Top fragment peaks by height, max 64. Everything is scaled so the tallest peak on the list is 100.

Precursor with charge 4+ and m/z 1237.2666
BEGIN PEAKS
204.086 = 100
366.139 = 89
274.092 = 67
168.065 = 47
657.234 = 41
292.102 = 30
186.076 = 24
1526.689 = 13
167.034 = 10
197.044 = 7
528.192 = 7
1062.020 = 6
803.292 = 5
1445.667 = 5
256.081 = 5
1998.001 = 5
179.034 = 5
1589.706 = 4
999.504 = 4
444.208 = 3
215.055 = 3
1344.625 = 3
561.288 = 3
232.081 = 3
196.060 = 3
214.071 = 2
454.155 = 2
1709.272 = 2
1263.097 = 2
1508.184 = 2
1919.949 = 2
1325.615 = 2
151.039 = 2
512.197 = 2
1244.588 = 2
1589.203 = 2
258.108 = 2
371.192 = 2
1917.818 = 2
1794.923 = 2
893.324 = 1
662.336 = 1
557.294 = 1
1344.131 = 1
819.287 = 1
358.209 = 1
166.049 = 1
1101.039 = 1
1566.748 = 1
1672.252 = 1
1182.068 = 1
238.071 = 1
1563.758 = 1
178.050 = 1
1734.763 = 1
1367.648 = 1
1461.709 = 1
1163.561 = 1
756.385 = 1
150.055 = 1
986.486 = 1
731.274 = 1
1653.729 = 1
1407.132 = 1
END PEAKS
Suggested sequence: SVQEIQATFFYFTPNK, glycosylated (about 3026 Da of glycan, composition uncertain) - 90%
Fragment annotation: 168.065: ox HexNAc-2H2O, 186.076: ox HexNAc-H2O, 204.086: ox HexNAc, 258.108: int QE, 358.209: y3, 366.139: ox HexHexNAc, 371.192: int QEI, 444.208: b4, 512.197: ox HexHexNAcFuc, 528.192: ox Hex2HexNAc, 557.294: b5, 756.385: b7, 986.486: b9-18, 1062.020: Y1^2, 1163.561: Y2^2, 1244.588: Y3^2, 1325.615: Y4^2, 1461.709: b12, 1919.949: Y0

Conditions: Cleavage enzyme: trypsin. MS2 fragmentation method: HCD.